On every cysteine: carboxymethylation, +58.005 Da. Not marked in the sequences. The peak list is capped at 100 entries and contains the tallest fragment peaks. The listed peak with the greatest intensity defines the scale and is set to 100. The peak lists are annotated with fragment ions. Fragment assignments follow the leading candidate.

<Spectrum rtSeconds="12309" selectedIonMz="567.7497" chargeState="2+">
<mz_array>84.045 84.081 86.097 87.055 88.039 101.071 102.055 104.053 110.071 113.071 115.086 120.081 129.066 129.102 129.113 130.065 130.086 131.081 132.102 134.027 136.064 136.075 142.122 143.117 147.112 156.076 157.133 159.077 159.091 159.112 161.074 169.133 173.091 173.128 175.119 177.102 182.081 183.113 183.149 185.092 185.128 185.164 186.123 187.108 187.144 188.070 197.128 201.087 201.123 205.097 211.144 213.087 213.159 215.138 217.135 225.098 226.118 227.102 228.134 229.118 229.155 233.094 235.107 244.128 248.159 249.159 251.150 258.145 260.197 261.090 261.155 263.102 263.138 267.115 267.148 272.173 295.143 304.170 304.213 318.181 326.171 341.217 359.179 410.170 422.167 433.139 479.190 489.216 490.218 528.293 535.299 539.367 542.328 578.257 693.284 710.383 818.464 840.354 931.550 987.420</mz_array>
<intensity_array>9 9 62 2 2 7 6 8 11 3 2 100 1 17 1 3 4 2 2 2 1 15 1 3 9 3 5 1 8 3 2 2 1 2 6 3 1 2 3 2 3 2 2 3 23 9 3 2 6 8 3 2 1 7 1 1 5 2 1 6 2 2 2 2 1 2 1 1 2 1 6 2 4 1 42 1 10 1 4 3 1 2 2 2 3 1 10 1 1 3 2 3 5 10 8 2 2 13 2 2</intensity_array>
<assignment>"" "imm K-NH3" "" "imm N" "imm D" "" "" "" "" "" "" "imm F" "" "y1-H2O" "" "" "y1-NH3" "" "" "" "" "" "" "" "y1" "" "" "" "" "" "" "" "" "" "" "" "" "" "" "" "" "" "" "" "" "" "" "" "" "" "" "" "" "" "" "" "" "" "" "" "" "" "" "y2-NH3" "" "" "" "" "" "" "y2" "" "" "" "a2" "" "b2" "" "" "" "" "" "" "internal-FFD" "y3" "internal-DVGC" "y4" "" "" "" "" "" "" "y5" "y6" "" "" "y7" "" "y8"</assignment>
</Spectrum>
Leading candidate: FFFDVGCNK (prob. 99%)
Chemical formula: C53H71N11O15S
Calculated mass: 1133.4852 Da
Precursor mass error: -0.3 ppm
Share of listed intensity explained: 44%
Taxon: Mus musculus

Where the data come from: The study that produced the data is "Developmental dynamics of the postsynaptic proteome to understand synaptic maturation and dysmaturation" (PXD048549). Species in the dataset: Callithrix jacchus and Mus musculus. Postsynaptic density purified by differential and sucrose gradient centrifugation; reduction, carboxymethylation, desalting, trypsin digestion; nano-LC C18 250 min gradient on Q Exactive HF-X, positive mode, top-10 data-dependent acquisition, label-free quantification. Sample details: health: normal; time: adult; extract: postsynaptic density fraction. Proteins were subjected to digestion with trypsin. Fragmentation: HCD; instrument: Q Exactive HF-X.